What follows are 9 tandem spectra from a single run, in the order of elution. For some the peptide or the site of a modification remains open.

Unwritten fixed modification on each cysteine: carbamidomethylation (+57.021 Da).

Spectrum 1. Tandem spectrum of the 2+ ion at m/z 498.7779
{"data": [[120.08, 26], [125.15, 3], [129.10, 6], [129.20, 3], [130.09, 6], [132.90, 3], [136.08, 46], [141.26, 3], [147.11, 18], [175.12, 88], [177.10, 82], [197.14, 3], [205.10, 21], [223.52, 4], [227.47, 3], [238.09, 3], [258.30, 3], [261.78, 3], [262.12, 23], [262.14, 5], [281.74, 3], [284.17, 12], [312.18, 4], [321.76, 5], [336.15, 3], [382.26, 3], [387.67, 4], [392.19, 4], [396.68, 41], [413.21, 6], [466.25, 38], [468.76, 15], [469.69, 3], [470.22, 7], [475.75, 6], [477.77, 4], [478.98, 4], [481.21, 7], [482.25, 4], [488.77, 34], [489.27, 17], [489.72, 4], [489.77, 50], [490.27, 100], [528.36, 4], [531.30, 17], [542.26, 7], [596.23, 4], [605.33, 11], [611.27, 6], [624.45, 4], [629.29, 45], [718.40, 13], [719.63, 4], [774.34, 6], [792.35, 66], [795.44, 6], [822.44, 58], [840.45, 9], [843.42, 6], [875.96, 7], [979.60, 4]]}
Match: FNIRPGHR, 85%
Modifications: none; Chemical formula: C44H69N17O10; Calculated mass: 995.5413 Da; Share of listed intensity explained: 43%; Backbone bonds with an ion: 4 of 7
Fragment assignments: 120.08 -> imm F, 175.12 -> y1, 262.12 -> b2, 312.18 -> y2, 466.25 -> y4, 489.77 -> precursor-H2O(2+), 490.27 -> precursor-NH3(2+), 531.30 -> b4, 605.33 -> y5-NH3, 718.40 -> y6-NH3, 822.44 -> b7

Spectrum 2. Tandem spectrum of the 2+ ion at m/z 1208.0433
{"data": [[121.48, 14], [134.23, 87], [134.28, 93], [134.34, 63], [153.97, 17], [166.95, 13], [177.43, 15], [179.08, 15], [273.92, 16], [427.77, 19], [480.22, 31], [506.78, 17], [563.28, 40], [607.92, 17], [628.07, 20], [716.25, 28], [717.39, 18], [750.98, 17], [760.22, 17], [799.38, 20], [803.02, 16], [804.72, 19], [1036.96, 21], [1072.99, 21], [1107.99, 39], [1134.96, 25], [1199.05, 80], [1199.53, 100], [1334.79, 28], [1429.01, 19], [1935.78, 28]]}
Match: AEAAHFATQEHGASSEEVSQNSK, 60%
Fragment assignments: 480.22 -> b5, 563.28 -> y5, 799.38 -> b8, 1036.96 -> y19(2+), 1107.99 -> y21(2+), 1199.05 -> precursor-H2O(2+), 1199.53 -> precursor-NH3(2+)

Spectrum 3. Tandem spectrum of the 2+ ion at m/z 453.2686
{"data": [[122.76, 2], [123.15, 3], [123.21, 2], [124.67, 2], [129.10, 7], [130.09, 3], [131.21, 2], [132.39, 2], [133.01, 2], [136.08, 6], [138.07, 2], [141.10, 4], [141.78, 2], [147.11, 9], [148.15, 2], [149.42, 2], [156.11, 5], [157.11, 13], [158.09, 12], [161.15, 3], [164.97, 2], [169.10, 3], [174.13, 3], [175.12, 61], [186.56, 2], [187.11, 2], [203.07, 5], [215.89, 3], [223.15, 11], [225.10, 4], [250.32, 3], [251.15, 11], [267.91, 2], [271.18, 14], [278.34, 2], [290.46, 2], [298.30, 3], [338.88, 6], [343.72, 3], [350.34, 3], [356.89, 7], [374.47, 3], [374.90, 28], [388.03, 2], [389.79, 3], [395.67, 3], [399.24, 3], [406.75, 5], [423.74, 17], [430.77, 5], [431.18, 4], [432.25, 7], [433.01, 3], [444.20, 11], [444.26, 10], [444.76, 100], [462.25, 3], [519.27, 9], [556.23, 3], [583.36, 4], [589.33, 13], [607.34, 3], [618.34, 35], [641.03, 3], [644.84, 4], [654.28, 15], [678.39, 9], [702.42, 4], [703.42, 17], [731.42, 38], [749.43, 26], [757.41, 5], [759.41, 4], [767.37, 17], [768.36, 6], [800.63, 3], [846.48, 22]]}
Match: RAAYGVLR, 99%
Modifications: none; Chemical formula: C40H68N14O10; Calculated mass: 904.5243 Da; Share of listed intensity explained: 51%; Backbone bonds with an ion: 6 of 7
Fragment assignments: 136.08 -> imm Y, 157.11 -> y1-H2O, 158.09 -> y1-NH3, 175.12 -> y1, 271.18 -> y2-NH3, 444.26 -> precursor-H2O(2+), 444.76 -> precursor-NH3(2+), 462.25 -> b4, 519.27 -> b5, 618.34 -> b6, 678.39 -> y6, 703.42 -> a7, 731.42 -> b7, 749.43 -> y7

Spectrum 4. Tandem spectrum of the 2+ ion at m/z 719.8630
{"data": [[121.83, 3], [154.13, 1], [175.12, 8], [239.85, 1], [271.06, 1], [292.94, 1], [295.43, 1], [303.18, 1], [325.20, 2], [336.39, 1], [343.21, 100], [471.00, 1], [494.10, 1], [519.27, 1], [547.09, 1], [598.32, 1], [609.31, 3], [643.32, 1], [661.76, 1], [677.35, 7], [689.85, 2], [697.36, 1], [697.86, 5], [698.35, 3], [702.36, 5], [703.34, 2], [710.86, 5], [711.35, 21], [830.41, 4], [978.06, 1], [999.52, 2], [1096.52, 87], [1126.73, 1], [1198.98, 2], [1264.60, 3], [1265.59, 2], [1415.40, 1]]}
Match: [Acetyl]-TTAHRPQFDPAR, 90%
Modifications: acetylation on the N-terminus; Chemical formula: C62H95N21O19; Calculated mass: 1437.7113 Da; Share of listed intensity explained: 81%; Backbone bonds with an ion: 3 of 11
Fragment assignments: 175.12 -> y1, 325.20 -> y3-H2O, 343.21 -> y3, 609.31 -> b5, 710.86 -> precursor-H2O(2+), 711.35 -> precursor-NH3(2+), 830.41 -> y7, 1096.52 -> b9, 1264.60 -> b11

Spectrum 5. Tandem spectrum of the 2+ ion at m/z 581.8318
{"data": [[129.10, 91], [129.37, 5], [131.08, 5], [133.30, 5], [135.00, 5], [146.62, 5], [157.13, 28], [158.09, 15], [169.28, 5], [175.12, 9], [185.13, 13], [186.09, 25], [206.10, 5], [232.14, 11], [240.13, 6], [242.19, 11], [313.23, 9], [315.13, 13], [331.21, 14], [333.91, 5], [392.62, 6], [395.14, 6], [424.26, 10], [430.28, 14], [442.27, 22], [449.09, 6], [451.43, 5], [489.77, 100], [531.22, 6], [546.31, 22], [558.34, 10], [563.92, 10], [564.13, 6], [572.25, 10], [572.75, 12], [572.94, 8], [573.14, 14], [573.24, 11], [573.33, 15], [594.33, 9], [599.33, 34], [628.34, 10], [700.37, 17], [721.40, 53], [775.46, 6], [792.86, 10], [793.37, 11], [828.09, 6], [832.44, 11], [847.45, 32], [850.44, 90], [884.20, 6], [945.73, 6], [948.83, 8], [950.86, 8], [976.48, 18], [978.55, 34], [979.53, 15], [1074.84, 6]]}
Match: ALKEYQVVGR, 99%
Modifications: none; Chemical formula: C52H87N15O15; Calculated mass: 1161.6506 Da; Share of listed intensity explained: 49%; Backbone bonds with an ion: 9 of 9
Fragment assignments: 157.13 -> a2, 158.09 -> y1-NH3, 175.12 -> y1, 185.13 -> b2, 232.14 -> y2, 242.19 -> internal LK, 313.23 -> b3, 331.21 -> y3, 424.26 -> b4-H2O, 430.28 -> y4, 442.27 -> b4, 489.77 -> y8(2+), 546.31 -> y9(2+), 558.34 -> y5, 721.40 -> y6, 832.44 -> y7-H2O, 850.44 -> y7, 978.55 -> y8

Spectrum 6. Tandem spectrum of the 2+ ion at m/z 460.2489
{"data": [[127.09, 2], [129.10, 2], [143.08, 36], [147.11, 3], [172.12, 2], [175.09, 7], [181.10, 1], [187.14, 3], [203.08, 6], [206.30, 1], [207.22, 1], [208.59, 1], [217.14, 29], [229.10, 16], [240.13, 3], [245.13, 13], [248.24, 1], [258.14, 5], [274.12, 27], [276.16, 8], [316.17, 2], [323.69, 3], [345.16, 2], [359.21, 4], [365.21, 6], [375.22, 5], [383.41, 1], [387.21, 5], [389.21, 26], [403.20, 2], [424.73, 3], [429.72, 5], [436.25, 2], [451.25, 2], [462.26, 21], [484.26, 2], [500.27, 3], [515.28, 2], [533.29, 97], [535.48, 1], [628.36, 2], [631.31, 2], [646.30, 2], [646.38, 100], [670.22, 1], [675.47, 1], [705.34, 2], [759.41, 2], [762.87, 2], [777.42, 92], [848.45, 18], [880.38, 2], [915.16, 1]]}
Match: AAMIASVEK, 99%
Modifications: none; Chemical formula: C39H70N10O13S; Calculated mass: 918.4845 Da; Share of listed intensity explained: 88%; Backbone bonds with an ion: 8 of 8
Fragment assignments: 129.10 -> y1-H2O, 143.08 -> b2, 147.11 -> y1, 175.09 -> internal AM-CO, 203.08 -> internal AM, 217.14 -> internal MI-CO, 245.13 -> internal MI, 258.14 -> y2-H2O, 274.12 -> b3, 276.16 -> y2, 316.17 -> internal AMI, 323.69 -> y6(2+), 359.21 -> a4, 375.22 -> y3, 387.21 -> b4, 389.21 -> y7(2+), 403.20 -> internal MIAS, 424.73 -> y8(2+), 451.25 -> precursor-H2O(2+), 462.26 -> y4, 515.28 -> y5-H2O, 533.29 -> y5, 628.36 -> y6-H2O, 646.38 -> y6, 777.42 -> y7, 848.45 -> y8

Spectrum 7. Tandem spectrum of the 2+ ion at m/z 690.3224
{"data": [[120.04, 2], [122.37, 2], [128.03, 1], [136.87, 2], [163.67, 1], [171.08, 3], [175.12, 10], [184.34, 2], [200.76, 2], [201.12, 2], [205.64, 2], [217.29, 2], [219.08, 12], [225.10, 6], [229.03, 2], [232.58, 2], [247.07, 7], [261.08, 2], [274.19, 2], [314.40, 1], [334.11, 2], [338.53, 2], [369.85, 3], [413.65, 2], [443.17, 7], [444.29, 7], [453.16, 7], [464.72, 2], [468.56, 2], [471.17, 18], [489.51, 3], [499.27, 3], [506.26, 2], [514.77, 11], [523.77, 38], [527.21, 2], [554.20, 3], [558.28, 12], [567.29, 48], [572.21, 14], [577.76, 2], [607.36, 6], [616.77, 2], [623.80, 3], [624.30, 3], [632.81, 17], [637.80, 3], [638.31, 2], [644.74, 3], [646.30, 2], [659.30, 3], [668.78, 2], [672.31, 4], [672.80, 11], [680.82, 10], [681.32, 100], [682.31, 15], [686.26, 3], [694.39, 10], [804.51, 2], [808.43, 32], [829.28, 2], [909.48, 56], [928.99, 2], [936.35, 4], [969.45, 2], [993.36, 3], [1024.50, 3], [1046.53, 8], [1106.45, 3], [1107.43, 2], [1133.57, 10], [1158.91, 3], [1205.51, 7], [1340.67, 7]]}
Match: DMSHTNSYGLVR, 99%
Modifications: none; Chemical formula: C57H90N18O20S; Calculated mass: 1378.6299 Da; Share of listed intensity explained: 77%; Backbone bonds with an ion: 10 of 11
Fragment assignments: 175.12 -> y1, 219.08 -> a2, 225.10 -> internal SH, 247.07 -> b2, 274.19 -> y2, 334.11 -> b3, 443.17 -> a4, 444.29 -> y4, 453.16 -> b4-H2O, 471.17 -> b4, 514.77 -> y9-H2O(2+), 523.77 -> y9(2+), 554.20 -> b5-H2O, 558.28 -> y10-H2O(2+), 567.29 -> y10(2+), 572.21 -> b5, 607.36 -> y5, 623.80 -> y11-H2O(2+), 624.30 -> y11-NH3(2+), 632.81 -> y11(2+), 681.32 -> precursor-H2O(2+), 686.26 -> b6, 694.39 -> y6, 808.43 -> y7, 909.48 -> y8, 936.35 -> b8, 1106.45 -> b10, 1133.57 -> y10, 1205.51 -> b11

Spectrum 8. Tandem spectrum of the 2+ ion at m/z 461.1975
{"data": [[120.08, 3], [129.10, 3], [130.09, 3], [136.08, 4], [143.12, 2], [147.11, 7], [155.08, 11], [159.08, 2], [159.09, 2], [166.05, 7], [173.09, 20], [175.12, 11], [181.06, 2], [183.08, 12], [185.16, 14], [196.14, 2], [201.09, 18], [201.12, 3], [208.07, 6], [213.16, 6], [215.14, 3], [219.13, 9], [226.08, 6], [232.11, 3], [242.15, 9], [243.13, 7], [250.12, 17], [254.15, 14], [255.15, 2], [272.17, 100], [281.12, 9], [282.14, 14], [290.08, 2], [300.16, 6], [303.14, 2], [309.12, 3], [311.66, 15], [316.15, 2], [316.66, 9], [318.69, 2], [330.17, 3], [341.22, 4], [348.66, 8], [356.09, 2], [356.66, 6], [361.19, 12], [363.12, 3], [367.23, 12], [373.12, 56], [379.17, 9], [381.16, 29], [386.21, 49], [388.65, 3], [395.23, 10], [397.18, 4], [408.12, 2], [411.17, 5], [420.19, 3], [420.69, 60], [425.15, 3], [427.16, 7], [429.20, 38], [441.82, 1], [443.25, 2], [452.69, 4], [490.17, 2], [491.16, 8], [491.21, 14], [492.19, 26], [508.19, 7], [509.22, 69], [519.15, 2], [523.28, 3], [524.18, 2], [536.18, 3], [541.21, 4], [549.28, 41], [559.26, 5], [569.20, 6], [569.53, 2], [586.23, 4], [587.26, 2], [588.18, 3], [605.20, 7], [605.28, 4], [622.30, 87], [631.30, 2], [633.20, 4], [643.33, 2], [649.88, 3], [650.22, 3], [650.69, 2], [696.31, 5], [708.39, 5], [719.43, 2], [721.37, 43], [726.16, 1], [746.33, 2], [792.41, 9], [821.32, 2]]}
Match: [Gln->pyro-Glu]-QNM[Oxidation]YNPR, 99%
Modifications: cyclisation to pyroglutamate on the N-terminus and oxidation on M3; Chemical formula: C38H56N12O13S; Calculated mass: 920.3811 Da; Share of listed intensity explained: 34%; Backbone bonds with an ion: 5 of 6
Fragment assignments: 136.08 -> imm Y, 175.12 -> y1, 208.07 -> b2-H2O, 226.08 -> b2, 255.15 -> y2-NH3, 272.17 -> y2, 309.12 -> b3-CH4SO, 316.66 -> y5-CH4SO(2+), 348.66 -> y5(2+), 356.09 -> b3-NH3, 373.12 -> b3, 386.21 -> y3, 425.15 -> internal NM[Oxidation]Y, 429.20 -> precursor-CH4SO(2+), 452.69 -> precursor-NH3(2+), 508.19 -> a4, 519.15 -> b4-NH3, 536.18 -> b4, 549.28 -> y4, 586.23 -> b5-CH4SO, 633.20 -> b5-NH3, 650.22 -> b5, 696.31 -> y5

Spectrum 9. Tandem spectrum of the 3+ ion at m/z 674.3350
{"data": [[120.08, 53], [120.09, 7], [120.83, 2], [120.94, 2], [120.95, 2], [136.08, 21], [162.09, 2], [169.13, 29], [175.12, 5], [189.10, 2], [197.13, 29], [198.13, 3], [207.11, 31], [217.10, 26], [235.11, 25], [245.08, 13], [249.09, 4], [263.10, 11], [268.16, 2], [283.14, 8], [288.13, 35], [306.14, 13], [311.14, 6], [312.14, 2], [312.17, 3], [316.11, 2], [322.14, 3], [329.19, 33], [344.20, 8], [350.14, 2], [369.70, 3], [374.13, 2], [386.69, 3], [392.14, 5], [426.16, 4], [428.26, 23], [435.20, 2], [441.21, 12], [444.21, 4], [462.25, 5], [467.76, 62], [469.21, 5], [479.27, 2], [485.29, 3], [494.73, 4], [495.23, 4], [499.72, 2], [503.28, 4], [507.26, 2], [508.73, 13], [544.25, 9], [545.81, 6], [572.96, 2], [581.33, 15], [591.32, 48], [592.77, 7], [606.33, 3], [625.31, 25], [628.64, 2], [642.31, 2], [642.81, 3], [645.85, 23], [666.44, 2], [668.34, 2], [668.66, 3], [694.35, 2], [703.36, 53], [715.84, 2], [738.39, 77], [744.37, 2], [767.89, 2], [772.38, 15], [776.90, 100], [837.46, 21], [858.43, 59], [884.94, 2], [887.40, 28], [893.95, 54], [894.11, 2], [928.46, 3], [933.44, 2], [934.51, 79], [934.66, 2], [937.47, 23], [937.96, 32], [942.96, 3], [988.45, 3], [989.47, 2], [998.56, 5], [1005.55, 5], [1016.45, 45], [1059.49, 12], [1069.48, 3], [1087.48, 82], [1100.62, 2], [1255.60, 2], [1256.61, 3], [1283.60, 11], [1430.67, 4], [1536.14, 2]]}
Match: FSAYFDEAPVFYVPGRR, 99%
Modifications: none; Chemical formula: C97H133N23O25; Calculated mass: 2019.9843 Da; Share of listed intensity explained: 46%; Backbone bonds with an ion: 10 of 16
Fragment assignments: 120.08 -> imm F, 136.08 -> imm Y, 175.12 -> y1, 207.11 -> a2, 217.10 -> b2-H2O, 235.11 -> b2, 288.13 -> b3-H2O, 306.14 -> b3, 322.14 -> internal SAY, 344.20 -> internal PVF, 374.13 -> internal FDE-H2O, 392.14 -> internal FDE, 426.16 -> internal YFD, 441.21 -> a4, 469.21 -> b4, 485.29 -> y4, 507.26 -> internal PVFY, 545.81 -> y9(2+), 581.33 -> y10(2+), 606.33 -> internal PVFYV, 625.31 -> y16(3+), 645.85 -> y11(2+), 668.34 -> precursor-H2O(3+), 668.66 -> precursor-NH3(3+), 703.36 -> y12(2+), 767.89 -> y13-H2O(2+), 776.90 -> y13(2+), 858.43 -> y14(2+), 884.94 -> y15-H2O(2+), 893.95 -> y15(2+), 928.46 -> y16-H2O(2+), 937.47 -> y16(2+), 937.96 -> y16(2+) M+1

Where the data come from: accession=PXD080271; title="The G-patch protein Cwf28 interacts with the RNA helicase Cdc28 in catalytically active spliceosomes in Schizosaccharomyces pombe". Sample: Schizosaccharomyces pombe. Sample details: strain: h- cwf28-TAP::KanMX4; genotype: Cwf28 C-terminally TAP-tagged; material: tandem affinity purification eluate from cells; treatment: bait: Cwf28-TAP; medium: YE + 5S, 32 °C; extract: tandem affinity purification, tryptic digest. Proteins were cut into peptides with trypsin. These are HCD spectra acquired on LTQ Orbitrap Elite.